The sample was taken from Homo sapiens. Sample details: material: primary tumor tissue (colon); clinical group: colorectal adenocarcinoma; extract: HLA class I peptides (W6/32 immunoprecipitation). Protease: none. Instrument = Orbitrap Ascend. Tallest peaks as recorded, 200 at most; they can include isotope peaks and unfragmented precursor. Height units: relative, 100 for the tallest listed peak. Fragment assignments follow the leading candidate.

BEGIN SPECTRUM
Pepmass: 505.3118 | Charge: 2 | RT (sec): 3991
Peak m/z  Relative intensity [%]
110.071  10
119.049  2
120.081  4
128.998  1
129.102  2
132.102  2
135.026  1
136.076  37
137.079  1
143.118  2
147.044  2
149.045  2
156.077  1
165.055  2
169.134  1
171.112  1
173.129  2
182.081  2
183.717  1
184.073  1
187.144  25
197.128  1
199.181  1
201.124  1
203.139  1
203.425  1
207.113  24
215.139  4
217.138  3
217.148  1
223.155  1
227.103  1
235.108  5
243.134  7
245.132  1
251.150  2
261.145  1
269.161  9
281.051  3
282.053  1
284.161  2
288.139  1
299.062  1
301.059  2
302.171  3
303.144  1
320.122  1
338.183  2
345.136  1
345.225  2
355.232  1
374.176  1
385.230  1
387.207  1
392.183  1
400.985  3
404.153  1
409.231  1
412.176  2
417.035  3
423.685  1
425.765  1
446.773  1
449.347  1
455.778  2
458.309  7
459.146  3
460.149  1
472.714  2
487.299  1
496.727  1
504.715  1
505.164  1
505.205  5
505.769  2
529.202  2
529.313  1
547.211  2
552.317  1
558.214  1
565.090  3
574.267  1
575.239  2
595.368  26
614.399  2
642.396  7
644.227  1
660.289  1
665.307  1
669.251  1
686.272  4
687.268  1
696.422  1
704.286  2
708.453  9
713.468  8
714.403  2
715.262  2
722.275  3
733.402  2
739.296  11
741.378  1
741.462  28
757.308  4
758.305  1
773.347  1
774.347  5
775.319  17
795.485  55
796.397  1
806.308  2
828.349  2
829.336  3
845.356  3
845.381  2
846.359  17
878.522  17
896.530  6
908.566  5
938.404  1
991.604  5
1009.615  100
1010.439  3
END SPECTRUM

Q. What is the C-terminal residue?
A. The residue is leucine or isoleucine (L/I).

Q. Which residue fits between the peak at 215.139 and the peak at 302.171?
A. Delta = 87.032; match: serine (S) (residue mass 87.032).

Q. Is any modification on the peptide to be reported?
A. None.

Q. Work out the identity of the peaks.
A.
| m/z | ion |
|---|---|
| 132.10 | y1 +L |
| 269.16 | y2 +H |
| 595.37 | y5 +VRA |
| 708.45 | y6 +L |
| 795.49 | y7 +S |
| 896.53 | y8 +T |
| 215.14 | b2 +LT |
| 302.17 | b3 +S |
| 741.46 | b7 |
| 878.52 | b8 +H |
| 251.15 | y2-H2O |
| 197.13 | b2-H2O |
| 284.16 | b3-H2O |
| 187.14 | a2 |
| 713.47 | a7 |
| 1009.62 | parent |
| 110.07 | imm(H) |

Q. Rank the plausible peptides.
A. LTSLVRAHL
Est. probability: 99%